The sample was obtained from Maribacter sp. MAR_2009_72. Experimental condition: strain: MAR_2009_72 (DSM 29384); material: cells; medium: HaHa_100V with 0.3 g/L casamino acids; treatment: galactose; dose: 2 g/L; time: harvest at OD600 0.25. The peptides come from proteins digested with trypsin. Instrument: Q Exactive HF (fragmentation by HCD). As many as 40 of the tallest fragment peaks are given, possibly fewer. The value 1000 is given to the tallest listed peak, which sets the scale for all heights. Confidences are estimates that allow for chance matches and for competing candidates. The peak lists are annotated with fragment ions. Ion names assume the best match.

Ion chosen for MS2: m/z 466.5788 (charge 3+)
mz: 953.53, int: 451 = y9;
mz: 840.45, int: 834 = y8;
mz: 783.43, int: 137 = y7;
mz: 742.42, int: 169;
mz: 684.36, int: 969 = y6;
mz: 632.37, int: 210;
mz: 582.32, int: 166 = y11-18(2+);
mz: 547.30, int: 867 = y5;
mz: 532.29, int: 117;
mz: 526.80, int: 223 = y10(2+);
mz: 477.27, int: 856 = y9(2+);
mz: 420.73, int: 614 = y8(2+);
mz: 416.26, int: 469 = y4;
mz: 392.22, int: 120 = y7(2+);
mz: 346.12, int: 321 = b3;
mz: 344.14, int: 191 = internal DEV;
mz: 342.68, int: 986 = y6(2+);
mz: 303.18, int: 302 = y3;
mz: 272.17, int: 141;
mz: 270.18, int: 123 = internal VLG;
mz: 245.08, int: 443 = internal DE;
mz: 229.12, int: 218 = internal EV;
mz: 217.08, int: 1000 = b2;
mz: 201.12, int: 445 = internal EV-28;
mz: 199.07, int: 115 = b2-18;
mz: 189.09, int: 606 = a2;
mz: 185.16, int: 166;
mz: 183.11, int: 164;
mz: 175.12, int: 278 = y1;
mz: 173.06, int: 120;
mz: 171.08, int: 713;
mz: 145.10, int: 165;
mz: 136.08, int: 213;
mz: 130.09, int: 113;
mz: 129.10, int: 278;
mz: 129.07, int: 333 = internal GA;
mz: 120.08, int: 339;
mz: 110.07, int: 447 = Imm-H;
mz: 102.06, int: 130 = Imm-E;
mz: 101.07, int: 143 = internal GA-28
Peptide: TDEVLGVHMIGAR
Reliability: 99%
Mods: none; Chemical formula: C59H100N18O19S; Calculated mass: 1396.7133 Da; Error: +0.9 ppm; Explained intensity: 80%; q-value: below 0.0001; Source protein: Dihydrolipoyl dehydrogenase (lpdA, A0A223VB48); Residues: 406-418